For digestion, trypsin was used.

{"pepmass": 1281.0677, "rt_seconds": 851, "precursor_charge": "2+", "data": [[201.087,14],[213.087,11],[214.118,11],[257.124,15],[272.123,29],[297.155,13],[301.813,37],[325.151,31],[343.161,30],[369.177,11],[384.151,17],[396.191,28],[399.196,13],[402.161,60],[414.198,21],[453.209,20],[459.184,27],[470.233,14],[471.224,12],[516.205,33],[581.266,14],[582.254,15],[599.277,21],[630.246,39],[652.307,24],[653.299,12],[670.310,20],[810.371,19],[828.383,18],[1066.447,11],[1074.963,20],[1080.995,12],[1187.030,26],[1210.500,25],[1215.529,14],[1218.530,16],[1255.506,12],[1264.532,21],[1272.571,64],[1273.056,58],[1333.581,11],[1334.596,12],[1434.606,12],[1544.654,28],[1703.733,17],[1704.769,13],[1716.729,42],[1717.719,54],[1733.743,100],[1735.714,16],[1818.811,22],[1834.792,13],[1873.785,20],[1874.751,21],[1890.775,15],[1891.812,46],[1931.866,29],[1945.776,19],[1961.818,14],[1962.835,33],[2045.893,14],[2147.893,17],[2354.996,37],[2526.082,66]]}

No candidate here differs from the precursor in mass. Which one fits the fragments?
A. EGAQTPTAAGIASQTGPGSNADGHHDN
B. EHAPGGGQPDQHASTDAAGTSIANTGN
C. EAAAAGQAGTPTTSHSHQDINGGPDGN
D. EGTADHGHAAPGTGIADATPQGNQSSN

EAAAAGQAGTPTTSHSHQDINGGPDGN, choice C. Tally of matched b and y ions: 0 for A, 0 for B, 20 for C and 0 for D.

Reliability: 99%
Marked peaks:
b(2)	201.087
internal-PD	213.087
internal-AAA	214.118
internal-AGQ	257.124
b(3)	272.123
b(4)-H2O	325.151
b(4)	343.161
y(4)-H2O	384.151
b(5)-H2O	396.191
y(4)	402.161
b(5)	414.198
b(6)-H2O	453.209
y(5)	459.184
b(6)	471.224
y(6)	516.205
b(7)-H2O	581.266
b(7)-NH3	582.254
b(7)	599.277
y(7)	630.246
b(8)-H2O	652.307
b(8)	670.310
b(10)-H2O	810.371
b(10)	828.383
y(12)	1210.500
b(15)-NH3	1334.596
y(14)	1434.606
y(17)-NH3	1716.729
y(17)-NH3 isotope	1717.719
y(17)	1733.743
b(19)	1818.811
y(18)	1834.792
y(19)-H2O	1873.785
y(19)	1891.812
b(20)	1931.866
y(20)	1962.835
b(25)-NH3	2354.996